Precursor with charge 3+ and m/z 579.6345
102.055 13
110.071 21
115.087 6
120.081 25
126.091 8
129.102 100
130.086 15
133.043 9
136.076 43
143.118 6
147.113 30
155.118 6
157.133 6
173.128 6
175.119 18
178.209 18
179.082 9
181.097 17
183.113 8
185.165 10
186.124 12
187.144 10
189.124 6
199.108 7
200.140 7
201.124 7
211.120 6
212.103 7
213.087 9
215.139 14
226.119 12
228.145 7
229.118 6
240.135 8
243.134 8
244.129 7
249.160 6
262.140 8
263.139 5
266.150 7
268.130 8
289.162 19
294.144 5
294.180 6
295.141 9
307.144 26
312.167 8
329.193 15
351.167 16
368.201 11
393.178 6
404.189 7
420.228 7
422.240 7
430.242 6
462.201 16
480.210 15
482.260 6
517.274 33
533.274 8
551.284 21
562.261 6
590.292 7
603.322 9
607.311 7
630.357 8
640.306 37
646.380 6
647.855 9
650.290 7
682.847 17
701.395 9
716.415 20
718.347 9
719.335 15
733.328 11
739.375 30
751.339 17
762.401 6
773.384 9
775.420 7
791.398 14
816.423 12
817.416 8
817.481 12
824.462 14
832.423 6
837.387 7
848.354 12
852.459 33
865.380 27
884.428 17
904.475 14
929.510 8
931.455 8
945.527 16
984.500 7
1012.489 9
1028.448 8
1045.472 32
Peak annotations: nothing assigned
Top candidate: no peptide assigned
Neutral mass: 1735.882 Da

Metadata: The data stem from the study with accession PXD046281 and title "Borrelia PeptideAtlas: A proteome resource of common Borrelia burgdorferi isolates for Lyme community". In terms of species, the sample is from Borreliella burgdorferi. Experimental condition: run type: fraction series; strain: B31-5A4; extract: total proteome, high pH reversed-phase fractionation; fraction: fraction 3.